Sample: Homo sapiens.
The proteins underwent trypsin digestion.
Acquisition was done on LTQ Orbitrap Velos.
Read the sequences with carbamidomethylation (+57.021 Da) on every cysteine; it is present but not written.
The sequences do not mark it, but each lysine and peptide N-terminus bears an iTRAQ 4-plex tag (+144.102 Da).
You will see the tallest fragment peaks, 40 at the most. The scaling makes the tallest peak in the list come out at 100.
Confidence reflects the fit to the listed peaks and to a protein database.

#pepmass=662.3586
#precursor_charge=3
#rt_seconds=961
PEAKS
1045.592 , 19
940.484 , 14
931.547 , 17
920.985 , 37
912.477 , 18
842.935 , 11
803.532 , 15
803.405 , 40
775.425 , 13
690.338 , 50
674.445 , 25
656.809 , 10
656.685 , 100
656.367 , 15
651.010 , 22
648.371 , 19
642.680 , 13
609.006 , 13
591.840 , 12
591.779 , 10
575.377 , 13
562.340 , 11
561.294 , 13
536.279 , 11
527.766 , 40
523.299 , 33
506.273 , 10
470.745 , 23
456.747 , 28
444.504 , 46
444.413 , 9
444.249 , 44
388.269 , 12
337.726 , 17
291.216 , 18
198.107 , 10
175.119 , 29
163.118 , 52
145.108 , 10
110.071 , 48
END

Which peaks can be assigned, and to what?
175.119	y1
575.377	y3
674.445	y4
337.726	y4^2
931.547	y6
1045.592	y7
523.299	y7^2
648.371	y9^2
842.935	y12^2
561.294	b3
690.338	b4
940.484	b6
470.745	b6^2
527.766	b7^2
656.685	precursor-17^3
110.071	Imm-H
145.108	cleaved tag

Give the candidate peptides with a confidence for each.
* RMEELHNQEVQKR	0.99

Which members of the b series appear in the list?
b3, b4, b6 and b7.

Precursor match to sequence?
By calculation the m/z is 662.3578, which means an error of +1.2 ppm.

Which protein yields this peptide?
Non-POU domain-containing octamer-binding protein (NONO, Q15233), residues 325 to 337.